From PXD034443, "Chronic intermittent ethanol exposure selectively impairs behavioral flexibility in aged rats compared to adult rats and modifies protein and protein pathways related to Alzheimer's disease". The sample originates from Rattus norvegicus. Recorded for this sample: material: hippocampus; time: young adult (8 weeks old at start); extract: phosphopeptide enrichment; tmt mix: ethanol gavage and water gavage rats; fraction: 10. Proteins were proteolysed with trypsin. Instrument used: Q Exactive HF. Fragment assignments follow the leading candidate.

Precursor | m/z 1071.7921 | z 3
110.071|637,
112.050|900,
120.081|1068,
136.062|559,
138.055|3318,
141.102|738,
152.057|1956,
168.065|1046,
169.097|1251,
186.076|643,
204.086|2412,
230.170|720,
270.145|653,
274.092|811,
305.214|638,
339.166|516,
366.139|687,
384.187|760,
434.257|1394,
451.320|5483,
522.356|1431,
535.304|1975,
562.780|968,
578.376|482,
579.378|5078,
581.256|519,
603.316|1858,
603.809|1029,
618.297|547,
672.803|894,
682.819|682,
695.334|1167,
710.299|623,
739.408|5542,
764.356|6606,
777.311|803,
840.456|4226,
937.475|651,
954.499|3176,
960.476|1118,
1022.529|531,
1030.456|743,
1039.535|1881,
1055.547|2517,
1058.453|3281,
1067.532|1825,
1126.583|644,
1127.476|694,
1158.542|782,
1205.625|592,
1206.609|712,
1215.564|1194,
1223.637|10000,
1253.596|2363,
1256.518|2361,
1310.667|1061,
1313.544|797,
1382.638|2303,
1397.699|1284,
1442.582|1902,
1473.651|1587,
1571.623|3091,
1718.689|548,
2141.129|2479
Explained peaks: 120.081 is imm. F; 141.102 is internal PA-CO; 169.097 is internal PA; 270.145 is internal PAT; 305.214 is intact tag; 384.187 is internal PATN; 434.257 is b1; 451.320 is y1; 522.356 is y2; 535.304 is b2; 579.378 is y3; 603.316 is y9-H2O++; 603.809 is y9-NH3++; 695.334 is b3; 739.408 is y4; 764.356 is b4-H3PO4; 840.456 is y5; 937.475 is y6-NH3; 954.499 is y6; 960.476 is b6-H3PO4; 1030.456 is a6; 1055.547 is y7; 1058.453 is b6; 1126.583 is y8; 1127.476 is b7-H3PO4; 1205.625 is y9-H2O; 1206.609 is y9-NH3; 1223.637 is y9; 1256.518 is b8-H3PO4; 1310.667 is y10; 1313.544 is b9-H3PO4; 1397.699 is y11; 1442.582 is b10-H3PO4; 1571.623 is b11-H3PO4; 1718.689 is b12-H3PO4
Top candidate: (tmtpro)-ETC(cam)S(ph)PVS(ph)EGEEFSSPATNTC(cam)GAK(tmtpro)
Reliability: almost certain
Molecular formula: C114[13C]14H205N29[15N]4O54P2S2
Calculated monoisotopic mass: 3212.3577 Da
Mass error: -1.0 ppm
Matched intensity: 69%
Backbone bonds with an ion: 15 of 22
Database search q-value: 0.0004
From protein: Solute carrier family 7, member 14 (Slc7a14, D3ZSU3)
Protein positions: 462-484
Taxon: Rattus norvegicus
Precursor neutral mass: 3212.354 Da